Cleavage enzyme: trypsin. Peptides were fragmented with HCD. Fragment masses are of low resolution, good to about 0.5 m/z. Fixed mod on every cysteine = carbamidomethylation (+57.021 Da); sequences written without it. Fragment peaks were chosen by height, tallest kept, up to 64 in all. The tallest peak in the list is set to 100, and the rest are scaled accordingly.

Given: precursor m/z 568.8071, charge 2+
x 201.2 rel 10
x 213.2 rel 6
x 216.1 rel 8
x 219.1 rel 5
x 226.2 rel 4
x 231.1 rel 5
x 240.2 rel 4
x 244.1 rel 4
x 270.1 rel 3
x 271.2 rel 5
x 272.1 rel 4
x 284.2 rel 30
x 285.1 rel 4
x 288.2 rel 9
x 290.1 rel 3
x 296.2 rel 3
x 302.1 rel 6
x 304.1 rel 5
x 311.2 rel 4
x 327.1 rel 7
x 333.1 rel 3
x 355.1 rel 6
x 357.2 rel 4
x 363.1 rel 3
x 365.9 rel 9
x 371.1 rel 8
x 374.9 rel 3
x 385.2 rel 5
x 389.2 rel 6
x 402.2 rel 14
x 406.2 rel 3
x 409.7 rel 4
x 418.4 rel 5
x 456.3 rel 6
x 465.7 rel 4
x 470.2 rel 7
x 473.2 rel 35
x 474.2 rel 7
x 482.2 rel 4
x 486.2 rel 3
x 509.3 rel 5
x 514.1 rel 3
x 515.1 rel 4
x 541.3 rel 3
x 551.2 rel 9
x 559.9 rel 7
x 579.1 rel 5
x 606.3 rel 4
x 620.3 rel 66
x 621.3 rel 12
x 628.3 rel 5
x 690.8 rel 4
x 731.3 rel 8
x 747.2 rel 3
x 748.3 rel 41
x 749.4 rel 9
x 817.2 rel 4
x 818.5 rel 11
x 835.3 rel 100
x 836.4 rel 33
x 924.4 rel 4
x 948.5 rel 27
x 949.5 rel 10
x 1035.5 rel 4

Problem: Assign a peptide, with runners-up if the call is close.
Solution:
1. TSLSQFANIR | 99%

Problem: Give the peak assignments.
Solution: 271.2: y(2)-NH3; 284.2: b(3)-H2O; 288.2: y(2); 302.1: b(3); 371.1: b(4)-H2O; 385.2: y(3)-NH3; 389.2: b(4); 402.2: y(3); 473.2: y(4); 474.2: y(4) iso1; 620.3: y(5); 621.3: y(5) iso1; 731.3: y(6)-NH3; 748.3: y(6); 749.4: y(6) iso1; 835.3: y(7); 836.4: y(7) iso1; 948.5: y(8); 949.5: y(8) iso1; 1035.5: y(9)

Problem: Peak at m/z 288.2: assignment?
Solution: m/z 288.2 is assigned as y(2), that is, the last 2 residues (IR), charge 1+.